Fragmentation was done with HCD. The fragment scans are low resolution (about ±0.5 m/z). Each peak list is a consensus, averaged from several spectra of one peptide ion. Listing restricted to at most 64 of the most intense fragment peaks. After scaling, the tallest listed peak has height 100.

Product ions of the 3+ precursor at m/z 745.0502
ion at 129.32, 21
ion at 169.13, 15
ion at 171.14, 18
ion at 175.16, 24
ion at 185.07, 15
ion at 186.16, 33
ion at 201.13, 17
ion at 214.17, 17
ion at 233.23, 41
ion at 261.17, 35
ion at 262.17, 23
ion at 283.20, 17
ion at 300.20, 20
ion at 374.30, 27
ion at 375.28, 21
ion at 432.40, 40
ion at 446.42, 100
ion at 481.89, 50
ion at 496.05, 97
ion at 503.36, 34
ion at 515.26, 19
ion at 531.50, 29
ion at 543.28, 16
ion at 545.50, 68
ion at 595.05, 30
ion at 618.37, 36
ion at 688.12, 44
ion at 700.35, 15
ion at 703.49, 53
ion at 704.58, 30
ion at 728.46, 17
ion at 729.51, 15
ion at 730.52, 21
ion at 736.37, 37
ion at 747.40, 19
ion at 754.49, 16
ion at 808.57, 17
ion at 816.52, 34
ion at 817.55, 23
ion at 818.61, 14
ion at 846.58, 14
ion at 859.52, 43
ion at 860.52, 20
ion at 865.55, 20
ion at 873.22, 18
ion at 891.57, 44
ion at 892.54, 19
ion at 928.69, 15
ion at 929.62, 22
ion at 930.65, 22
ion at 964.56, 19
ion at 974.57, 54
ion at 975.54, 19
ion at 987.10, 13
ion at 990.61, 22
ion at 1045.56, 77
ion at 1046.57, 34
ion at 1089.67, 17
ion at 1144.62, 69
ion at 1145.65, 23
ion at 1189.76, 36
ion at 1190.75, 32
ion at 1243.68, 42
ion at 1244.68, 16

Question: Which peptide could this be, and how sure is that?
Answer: LFVEHGAHVVVADIQDEAGAR
Estimated confidence: 0.99

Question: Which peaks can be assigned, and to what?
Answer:
y1: 175.16
a2: 233.23
b2: 261.17
y4: 374.30
b8^2: 446.42
b9^2: 496.05
y5: 503.36
b10^2: 545.50
b11^2: 595.05
y6: 618.37
b13^2: 688.12
y7-H2O: 728.46
b7: 754.49
b15^2: 808.57
y8: 859.52
y8 M+1: 860.52
y17^2: 873.22
b8: 891.57
b8 M+1: 892.54
y18-H2O^2: 928.69
b17^2: 930.65
y9: 974.57
y9 M+1: 975.54
y19^2: 987.10
b9: 990.61
y10: 1045.56
y10 M+1: 1046.57
b10: 1089.67
y11: 1144.62
y11 M+1: 1145.65
y12: 1243.68
y12 M+1: 1244.68

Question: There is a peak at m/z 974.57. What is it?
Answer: Peak m/z 974.57 -> y9: the last 9 residues (DIQDEAGAR), charge 1+.

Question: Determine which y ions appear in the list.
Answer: y1, y4, y5, y6, y8, y9, y10, y11, y12, y17 and y19.

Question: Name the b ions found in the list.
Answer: b2, b7, b8, b9, b10, b11, b13, b15 and b17.

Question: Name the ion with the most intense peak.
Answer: Peak m/z 446.42 -> b8^2: the first 8 residues (LFVEHGAH), charge 2+.